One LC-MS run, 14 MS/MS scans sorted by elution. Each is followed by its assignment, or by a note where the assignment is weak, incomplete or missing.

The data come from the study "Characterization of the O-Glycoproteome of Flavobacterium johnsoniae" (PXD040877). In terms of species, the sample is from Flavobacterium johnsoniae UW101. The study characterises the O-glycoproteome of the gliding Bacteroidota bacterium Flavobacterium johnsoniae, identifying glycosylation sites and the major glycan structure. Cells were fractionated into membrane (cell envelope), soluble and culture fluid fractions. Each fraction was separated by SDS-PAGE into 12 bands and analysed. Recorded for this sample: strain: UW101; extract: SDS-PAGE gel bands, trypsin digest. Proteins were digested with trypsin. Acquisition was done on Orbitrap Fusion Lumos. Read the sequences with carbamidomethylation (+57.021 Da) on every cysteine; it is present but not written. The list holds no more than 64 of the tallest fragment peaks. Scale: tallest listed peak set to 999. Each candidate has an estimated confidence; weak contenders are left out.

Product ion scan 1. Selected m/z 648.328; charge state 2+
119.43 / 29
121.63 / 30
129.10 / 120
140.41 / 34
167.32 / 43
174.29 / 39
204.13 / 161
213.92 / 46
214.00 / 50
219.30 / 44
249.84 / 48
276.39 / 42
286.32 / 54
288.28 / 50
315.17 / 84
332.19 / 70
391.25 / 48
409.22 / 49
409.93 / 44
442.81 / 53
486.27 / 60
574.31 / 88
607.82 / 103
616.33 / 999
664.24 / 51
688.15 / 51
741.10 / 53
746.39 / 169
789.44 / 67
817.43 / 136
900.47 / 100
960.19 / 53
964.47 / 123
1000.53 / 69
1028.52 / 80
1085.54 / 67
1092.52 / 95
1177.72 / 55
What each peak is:
204.13: y_2 +GK
332.19: y_3 +Q
746.39: b_6
817.43: b_7 +A
409.22: b_7^2
964.47: b_8 +M[+15.9949]
1092.52: b_9 +Q
129.10: y_1-H2O
315.17: y_3-NH3
486.27: y_5-CH4SO
900.47: b_8-CH4SO
1028.52: b_9-CH4SO
1085.54: b_10-CH4SO
789.44: a_7
616.33: prec-CH4SO^2
Potential peptides:
1) YRAQVQAM[+15.9949]QGK | highly likely
Organism: Flavobacterium johnsoniae

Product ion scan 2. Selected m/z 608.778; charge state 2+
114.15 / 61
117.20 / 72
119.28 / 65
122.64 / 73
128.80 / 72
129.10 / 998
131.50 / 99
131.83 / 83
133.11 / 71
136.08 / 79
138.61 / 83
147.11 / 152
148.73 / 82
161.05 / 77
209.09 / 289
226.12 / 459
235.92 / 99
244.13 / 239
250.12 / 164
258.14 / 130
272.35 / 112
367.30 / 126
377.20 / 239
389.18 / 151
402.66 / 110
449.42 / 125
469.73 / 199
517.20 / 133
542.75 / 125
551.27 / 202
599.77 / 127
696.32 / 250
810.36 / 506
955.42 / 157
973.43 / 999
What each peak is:
147.11: y_1 +K
377.20: y_3 +TE
696.32: y_6 +STM
810.36: y_7 +N
973.43: y_8 +Y
551.27: y_9^2 +K
244.13: b_2 +DK
129.10: y_1-H2O
258.14: y_2-H2O
955.42: y_8-H2O
542.75: y_9-NH3^2
226.12: b_2-H2O
389.18: b_3-H2O
599.77: prec-H2O^2
136.08: imm. Y
Potential peptides:
1) DKYNSTMTEK | almost certain
Organism: Flavobacterium johnsoniae

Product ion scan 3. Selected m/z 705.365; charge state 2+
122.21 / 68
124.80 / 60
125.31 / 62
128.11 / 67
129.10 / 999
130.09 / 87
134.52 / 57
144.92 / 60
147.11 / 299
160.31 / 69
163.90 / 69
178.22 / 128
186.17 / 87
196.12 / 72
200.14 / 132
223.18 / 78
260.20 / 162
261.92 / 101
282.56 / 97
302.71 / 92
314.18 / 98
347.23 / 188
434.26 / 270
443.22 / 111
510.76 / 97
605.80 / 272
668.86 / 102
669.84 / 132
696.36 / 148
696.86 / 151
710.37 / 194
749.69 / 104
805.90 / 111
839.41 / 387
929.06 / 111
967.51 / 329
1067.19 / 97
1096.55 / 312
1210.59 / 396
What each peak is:
147.11: y_1 +K
260.20: y_2 +L
347.23: y_3 +S
434.26: y_4 +S
710.37: y_6 +FE
839.41: y_7 +E
967.51: y_8 +K
1096.55: y_9 +E
1210.59: y_10 +N
605.80: y_10^2
669.84: y_11^2 +K
200.14: b_2 +AK
314.18: b_3 +N
443.22: b_4 +E
129.10: y_1-H2O
130.09: y_1-NH3
696.36: prec-H2O^2
696.86: prec-H2O^2 M+1
Potential peptides:
1) AKNEKEFESSLK | almost certain
Organism: Flavobacterium johnsoniae

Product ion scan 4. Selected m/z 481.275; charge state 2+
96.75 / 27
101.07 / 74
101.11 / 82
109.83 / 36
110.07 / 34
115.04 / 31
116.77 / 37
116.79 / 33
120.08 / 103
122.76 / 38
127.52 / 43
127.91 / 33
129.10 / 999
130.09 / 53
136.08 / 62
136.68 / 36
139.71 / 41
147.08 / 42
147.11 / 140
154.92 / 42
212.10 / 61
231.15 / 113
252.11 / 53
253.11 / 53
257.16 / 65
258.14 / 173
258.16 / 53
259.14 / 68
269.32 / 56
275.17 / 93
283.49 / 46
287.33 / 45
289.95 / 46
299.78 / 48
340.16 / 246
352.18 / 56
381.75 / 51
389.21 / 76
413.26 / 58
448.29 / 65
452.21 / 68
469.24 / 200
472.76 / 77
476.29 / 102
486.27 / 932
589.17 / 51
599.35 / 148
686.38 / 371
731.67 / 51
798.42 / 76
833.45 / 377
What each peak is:
147.11: y_1 +K
275.17: y_2 +Q
389.21: y_3 +N
486.27: y_4 +P
599.35: y_5 +L
686.38: y_6 +S
833.45: y_7 +F
476.29: b_4
129.10: y_1-H2O
130.09: y_1-NH3
257.16: y_2-H2O
258.14: y_2-NH3
469.24: y_4-NH3
258.16: b_2-H2O
259.14: b_2-NH3
798.42: b_7-NH3
101.11: a_1
448.29: a_4
472.76: prec-NH3^2
212.10: int. PN
340.16: int. PNQ
101.07: imm. Q
120.08: imm. F
Potential peptides:
1) KFSLPNQK | almost certain
Organism: Flavobacterium johnsoniae

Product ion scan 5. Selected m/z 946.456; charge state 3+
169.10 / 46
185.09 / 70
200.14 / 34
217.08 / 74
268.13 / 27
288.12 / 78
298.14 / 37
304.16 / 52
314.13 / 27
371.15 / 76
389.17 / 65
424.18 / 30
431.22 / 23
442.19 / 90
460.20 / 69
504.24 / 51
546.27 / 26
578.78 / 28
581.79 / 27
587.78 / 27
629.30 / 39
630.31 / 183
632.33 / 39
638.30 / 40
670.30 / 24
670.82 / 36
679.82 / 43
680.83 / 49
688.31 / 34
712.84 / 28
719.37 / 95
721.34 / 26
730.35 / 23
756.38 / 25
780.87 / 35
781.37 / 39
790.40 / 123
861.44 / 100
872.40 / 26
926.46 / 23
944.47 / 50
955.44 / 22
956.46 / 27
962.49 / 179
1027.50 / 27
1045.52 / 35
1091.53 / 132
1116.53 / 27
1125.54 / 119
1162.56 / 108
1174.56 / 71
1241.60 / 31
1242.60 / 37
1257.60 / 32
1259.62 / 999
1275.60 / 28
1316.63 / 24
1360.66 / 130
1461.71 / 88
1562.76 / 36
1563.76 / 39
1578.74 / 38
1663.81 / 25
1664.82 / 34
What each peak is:
304.16: y_2 +ER
504.24: y_4 +AE
632.33: y_5 +K
719.37: y_6 +S
790.40: y_7 +A
861.44: y_8 +A
431.22: y_8^2
962.49: y_9 +T
1091.53: y_10 +E
546.27: y_10^2
1162.56: y_11 +A
581.79: y_11^2
1259.62: y_12 +P
630.31: y_12^2
1360.66: y_13 +T
680.83: y_13^2
1461.71: y_14 +T
1562.76: y_15 +T
1663.81: y_16 +T
1125.54: y_22^2
217.08: b_2 +TD
288.12: b_3 +A
389.17: b_4 +T
460.20: b_5 +A
756.38: b_8 +KPA
944.47: b_10 +ST
1045.52: b_11 +T
1174.56: b_12 +E
587.78: b_12^2
1275.60: b_13 +T
638.30: b_13^2
1578.74: b_16 +TTT
1241.60: y_12-H2O
1242.60: y_12-NH3
1116.53: y_22-H2O^2
371.15: b_4-H2O
442.19: b_5-H2O
926.46: b_10-H2O
1027.50: b_11-H2O
578.78: b_12-H2O^2
1257.60: b_13-H2O
629.30: b_13-H2O^2
679.82: b_14-H2O^2
730.35: b_15-H2O^2
780.87: b_16-H2O^2
169.10: int. PA
200.14: int. AK
298.14: int. PAE
781.37: b_16-H2O^2 M+1
1563.76: y_15 M+1
1664.82: y_16 M+1
Potential peptides:
1) TDATAKPASTTETTTTPAETAASKAEER | almost certain
Organism: Flavobacterium johnsoniae

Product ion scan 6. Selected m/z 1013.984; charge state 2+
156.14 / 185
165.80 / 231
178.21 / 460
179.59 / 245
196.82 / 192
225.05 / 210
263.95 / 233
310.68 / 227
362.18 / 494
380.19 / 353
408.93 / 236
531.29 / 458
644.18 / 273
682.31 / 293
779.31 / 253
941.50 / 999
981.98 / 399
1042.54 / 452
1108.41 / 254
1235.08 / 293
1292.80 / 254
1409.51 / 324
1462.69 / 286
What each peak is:
941.50: y_8
1042.54: y_9 +T
1462.69: y_12 +CM[+15.9949]I
380.19: b_3 +ELH
362.18: b_3-H2O
981.98: prec-CH4SO^2
682.31: int. PQAQQE
Potential peptides:
1) ELHGQCM[+15.9949]ITPQAQQEIK | highly likely
Organism: Flavobacterium johnsoniae

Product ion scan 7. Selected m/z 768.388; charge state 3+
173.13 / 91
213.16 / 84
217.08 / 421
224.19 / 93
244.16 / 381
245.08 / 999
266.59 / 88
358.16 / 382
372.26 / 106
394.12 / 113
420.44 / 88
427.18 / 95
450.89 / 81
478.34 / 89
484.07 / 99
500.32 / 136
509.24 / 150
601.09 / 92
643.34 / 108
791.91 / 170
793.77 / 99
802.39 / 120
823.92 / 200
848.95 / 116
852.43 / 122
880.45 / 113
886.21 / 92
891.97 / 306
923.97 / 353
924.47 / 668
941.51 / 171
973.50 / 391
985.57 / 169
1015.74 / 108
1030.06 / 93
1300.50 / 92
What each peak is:
244.16: y_2 +PK
372.26: y_3 +K
500.32: y_4 +Q
985.57: y_8
823.92: y_13^2
880.45: y_14^2 +L
923.97: y_15^2 +S
973.50: y_16^2 +V
245.08: b_2 +DE
358.16: b_3 +I
791.91: y_13-CH4SO^2
891.97: y_15-CH4SO^2
941.51: y_16-CH4SO^2
802.39: b_7-H2O
217.08: a_2
213.16: int. IV
924.47: y_15^2 M+1
Potential peptides:
1) DEIVSLYM[+15.9949]DHVLEKDQKPK | almost certain
Organism: Flavobacterium johnsoniae

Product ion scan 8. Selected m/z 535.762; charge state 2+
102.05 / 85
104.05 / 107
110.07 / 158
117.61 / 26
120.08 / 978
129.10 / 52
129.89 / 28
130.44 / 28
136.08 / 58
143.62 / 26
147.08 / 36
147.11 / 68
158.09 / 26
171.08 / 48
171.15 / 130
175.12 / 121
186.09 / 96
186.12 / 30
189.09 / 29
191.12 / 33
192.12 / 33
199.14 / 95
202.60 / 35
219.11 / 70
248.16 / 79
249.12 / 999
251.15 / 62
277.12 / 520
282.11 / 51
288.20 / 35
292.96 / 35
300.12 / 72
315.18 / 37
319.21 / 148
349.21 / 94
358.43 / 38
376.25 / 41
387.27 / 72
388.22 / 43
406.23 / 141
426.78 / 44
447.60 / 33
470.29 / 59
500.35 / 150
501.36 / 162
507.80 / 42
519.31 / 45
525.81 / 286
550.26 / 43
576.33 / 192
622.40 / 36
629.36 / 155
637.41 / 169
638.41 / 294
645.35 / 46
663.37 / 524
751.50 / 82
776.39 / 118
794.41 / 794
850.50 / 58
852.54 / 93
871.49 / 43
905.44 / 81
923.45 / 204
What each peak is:
147.11: y_1 +K
248.16: y_2 +T
349.21: y_3 +T
406.23: y_4 +G
519.31: y_5 +I
576.33: y_6 +G
663.37: y_7 +S
794.41: y_8 +M
923.45: y_9 +E
277.12: b_2 +FE
129.10: y_1-H2O
388.22: y_4-H2O
645.35: y_7-H2O
776.39: y_8-H2O
905.44: y_9-H2O
249.12: a_2
102.05: imm. E
104.05: imm. M
120.08: imm. F
Potential peptides:
1) FEMSGIGTTK | almost certain
Organism: Flavobacterium johnsoniae

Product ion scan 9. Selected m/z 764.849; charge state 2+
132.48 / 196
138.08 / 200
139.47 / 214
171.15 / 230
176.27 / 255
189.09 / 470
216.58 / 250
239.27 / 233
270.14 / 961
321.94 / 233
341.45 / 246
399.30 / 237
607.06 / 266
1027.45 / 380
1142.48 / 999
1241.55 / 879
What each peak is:
1027.45: y_10
1142.48: y_11 +D
1241.55: y_12 +V
189.09: b_2 +TS
270.14: b_3-H2O
Potential peptides:
1) TSVVDMNEGTSGGFK | highly likely
Organism: Flavobacterium johnsoniae

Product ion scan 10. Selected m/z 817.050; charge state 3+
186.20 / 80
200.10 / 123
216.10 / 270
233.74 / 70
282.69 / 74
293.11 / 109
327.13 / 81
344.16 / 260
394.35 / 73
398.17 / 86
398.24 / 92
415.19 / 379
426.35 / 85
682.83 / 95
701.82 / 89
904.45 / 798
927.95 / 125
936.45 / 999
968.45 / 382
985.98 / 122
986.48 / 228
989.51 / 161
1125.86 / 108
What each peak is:
968.45: y_7
216.10: b_2 +SQ
344.16: b_3 +Q
415.19: b_4 +A
327.13: b_3-NH3
398.17: b_4-NH3
Potential peptides:
1) SQQAVPVSVNGGDEIVEM[+15.9949]DRM[+15.9949]R | about even

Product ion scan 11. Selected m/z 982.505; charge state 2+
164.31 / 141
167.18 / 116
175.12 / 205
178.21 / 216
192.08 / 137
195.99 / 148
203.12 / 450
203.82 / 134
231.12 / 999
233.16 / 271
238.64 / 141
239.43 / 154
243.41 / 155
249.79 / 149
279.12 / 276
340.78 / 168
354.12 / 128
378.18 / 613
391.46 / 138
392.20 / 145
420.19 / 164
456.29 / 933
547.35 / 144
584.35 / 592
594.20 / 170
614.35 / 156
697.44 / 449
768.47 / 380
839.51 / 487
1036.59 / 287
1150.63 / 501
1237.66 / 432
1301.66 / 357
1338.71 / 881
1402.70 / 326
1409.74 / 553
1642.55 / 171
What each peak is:
175.12: y_1 +R
456.29: y_4 +PAL
584.35: y_5 +Q
697.44: y_6 +I
768.47: y_7 +A
839.51: y_8 +A
1301.66: y_12
1402.70: y_13 +T
231.12: b_2 +VM
378.18: b_3 +F
1036.59: y_10-CH4SO
1150.63: y_11-CH4SO
1237.66: y_12-CH4SO
1338.71: y_13-CH4SO
1409.74: y_14-CH4SO
203.12: a_2
279.12: int. MF
392.20: int. MFI
Potential peptides:
1) VMFIATSNNM[+15.9949]AAIQPALR | almost certain
Organism: Flavobacterium johnsoniae

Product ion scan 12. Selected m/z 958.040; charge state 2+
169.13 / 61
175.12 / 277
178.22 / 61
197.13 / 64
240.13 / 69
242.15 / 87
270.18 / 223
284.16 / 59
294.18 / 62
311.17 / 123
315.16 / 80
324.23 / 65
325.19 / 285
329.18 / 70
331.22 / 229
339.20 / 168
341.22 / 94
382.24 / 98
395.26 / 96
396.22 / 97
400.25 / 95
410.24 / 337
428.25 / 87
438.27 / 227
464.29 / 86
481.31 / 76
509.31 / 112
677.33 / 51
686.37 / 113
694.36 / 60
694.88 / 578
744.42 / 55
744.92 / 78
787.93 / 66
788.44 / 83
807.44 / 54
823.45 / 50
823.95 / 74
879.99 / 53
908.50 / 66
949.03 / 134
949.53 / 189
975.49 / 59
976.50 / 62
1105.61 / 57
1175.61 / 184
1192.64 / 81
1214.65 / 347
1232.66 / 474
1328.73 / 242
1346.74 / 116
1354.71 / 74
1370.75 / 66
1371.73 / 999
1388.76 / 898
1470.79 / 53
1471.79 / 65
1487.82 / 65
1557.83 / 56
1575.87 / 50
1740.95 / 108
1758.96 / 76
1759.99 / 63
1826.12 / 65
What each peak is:
175.12: y_1 +R
331.22: y_2 +R
694.36: y_5 +YAE
807.44: y_6 +I
1105.61: y_9 +LNA
1192.64: y_10 +S
1388.76: y_12 +PV
694.88: y_12^2
1487.82: y_13 +V
744.42: y_13^2
787.93: y_14^2 +S
823.45: y_15^2 +A
879.99: y_16^2 +L
908.50: y_17^2 +G
270.18: b_3 +VGL
341.22: b_4 +A
428.25: b_5 +S
1740.95: b_17
677.33: y_5-NH3
975.49: y_8-NH3
1175.61: y_10-NH3
1370.75: y_12-H2O
1371.73: y_12-NH3
686.37: y_12-NH3^2
1470.79: y_13-NH3
1557.83: y_14-NH3
410.24: b_5-H2O
509.31: b_6-H2O
400.25: a_5
949.03: prec-H2O^2
949.53: prec-NH3^2
169.13: int. VP-CO
197.13: int. VP
242.15: int. GLA
284.16: int. SVP
315.16: int. SLN
329.18: int. GLAS
744.92: y_13^2 M+1
788.44: y_14^2 M+1
823.95: y_15^2 M+1
1471.79: y_13-NH3 M+1
Potential peptides:
1) VGLASVPVSLNAIYAERR | almost certain
Organism: Flavobacterium johnsoniae

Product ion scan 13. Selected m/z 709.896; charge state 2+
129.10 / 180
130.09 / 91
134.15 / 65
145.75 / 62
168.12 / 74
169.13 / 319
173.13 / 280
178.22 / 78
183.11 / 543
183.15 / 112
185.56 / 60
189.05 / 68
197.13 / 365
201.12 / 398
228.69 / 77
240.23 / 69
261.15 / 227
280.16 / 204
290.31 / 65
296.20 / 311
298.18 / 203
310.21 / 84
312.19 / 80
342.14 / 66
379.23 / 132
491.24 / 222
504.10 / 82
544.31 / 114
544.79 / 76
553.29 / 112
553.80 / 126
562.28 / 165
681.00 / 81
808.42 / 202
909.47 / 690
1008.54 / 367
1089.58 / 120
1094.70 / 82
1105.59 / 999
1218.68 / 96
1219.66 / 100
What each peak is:
261.15: y_2 +NK
491.24: y_4 +TE
562.28: y_5 +A
808.42: y_7 +VF
909.47: y_8 +T
1008.54: y_9 +V
1105.59: y_10 +P
553.29: y_10^2
1218.68: y_11 +L
201.12: b_2 +VT
129.10: y_1-H2O
130.09: y_1-NH3
183.11: b_2-H2O
296.20: b_3-H2O
173.13: a_2
169.13: int. PV-CO
197.13: int. PV
280.16: int. PVT-H2O
298.18: int. PVT
310.21: int. LPV
312.19: int. TLP
544.31: int. PVTVF
553.80: y_10^2 M+1
Potential peptides:
1) VTLPVTVFATENK | almost certain
Organism: Flavobacterium johnsoniae

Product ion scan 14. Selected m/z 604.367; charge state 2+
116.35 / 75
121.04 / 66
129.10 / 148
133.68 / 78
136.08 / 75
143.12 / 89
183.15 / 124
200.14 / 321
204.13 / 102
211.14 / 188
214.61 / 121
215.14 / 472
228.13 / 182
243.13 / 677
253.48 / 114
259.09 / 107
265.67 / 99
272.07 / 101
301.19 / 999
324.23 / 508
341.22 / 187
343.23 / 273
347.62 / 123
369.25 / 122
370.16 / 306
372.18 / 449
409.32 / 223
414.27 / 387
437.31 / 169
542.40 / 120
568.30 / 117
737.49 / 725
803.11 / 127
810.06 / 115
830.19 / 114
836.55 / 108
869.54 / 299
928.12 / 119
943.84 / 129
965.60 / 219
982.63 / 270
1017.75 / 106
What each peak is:
204.13: y_2 +GK
301.19: y_3 +P
414.27: y_4 +L
737.49: y_7 +PLI
369.25: y_7^2
836.55: y_8 +V
965.60: y_9 +E
243.13: b_2 +IE
372.18: b_3 +E
568.30: b_5 +VP
129.10: y_1-H2O
215.14: a_2
183.15: int. PL-CO
211.14: int. PL
259.09: int. EE
324.23: int. PLI
437.31: int. PLIL
Potential peptides:
1) IEEVPLILPGK | almost certain
Organism: Flavobacterium johnsoniae